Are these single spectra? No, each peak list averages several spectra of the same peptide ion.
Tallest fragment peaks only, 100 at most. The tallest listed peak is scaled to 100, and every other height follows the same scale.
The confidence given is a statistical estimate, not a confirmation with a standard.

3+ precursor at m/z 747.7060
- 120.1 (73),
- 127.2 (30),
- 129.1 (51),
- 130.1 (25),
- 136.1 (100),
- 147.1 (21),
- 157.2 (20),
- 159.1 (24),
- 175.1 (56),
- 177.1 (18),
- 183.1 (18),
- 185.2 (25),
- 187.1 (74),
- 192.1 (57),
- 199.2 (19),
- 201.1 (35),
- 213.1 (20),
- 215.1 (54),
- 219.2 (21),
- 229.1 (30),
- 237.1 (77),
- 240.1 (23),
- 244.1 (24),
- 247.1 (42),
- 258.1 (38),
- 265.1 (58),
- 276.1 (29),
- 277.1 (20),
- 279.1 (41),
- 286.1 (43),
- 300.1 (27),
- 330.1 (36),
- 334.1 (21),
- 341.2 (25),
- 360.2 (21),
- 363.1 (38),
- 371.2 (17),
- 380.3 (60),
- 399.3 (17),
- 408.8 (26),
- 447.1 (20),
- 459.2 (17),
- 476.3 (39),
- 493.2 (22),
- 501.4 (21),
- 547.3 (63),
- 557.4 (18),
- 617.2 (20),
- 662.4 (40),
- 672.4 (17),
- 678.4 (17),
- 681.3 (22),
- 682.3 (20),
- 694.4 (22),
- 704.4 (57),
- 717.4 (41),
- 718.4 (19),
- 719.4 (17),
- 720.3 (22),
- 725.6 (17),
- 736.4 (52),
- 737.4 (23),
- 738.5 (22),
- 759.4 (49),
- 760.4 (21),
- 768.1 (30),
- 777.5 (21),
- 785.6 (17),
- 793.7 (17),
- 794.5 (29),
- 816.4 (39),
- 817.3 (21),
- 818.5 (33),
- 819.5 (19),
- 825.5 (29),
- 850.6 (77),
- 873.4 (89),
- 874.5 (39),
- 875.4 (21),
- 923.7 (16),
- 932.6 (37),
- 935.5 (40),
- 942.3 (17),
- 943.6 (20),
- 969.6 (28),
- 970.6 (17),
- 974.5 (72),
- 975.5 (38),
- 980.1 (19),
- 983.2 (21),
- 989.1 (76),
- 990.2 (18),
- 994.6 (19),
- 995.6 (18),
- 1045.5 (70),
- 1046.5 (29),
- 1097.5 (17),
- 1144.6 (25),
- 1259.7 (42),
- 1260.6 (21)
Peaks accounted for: 175.1 -> y1 | 276.1 -> y2 | 363.1 -> y3 | 476.3 -> y4 | 547.3 -> y5 | 662.4 -> y6 | 759.4 -> y7 | 380.3 -> y7++ | 816.4 -> y8 | 408.8 -> y8++ | 873.4 -> y9 | 974.5 -> y10 | 1045.5 -> y11 | 1144.6 -> y12 | 1259.7 -> y13 | 694.4 -> y14++ | 768.1 -> y15++ | 825.5 -> y16++ | 932.6 -> y18++ | 989.1 -> y19++ | 265.1 -> b2 | 493.2 -> b4 | 1097.5 -> b9 | 459.2 -> y4-NH3 | 360.2 -> b3-H2O | 237.1 -> a2 | 247.1 -> b2-H2O or b4++ | 120.1 -> imm F | 136.1 -> imm Y | 760.4 -> y7 isotope | 817.3 -> y8 isotope | 874.5 -> y9 isotope | 975.5 -> y10 isotope | 1046.5 -> y11 isotope | 1260.6 -> y13 isotope
Potential peptides:
1. YTLDVDFKDVATGGPDALSTR (0.99)
PTMs: none
Theoretical neutral mass: 2240.0961 Da
Intensity explained: 46%
Bonds covered: 19 of 20

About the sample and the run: The material is from Zea mays. The method of fragmentation was HCD. Fragment masses are of low resolution, good to about 0.5 m/z.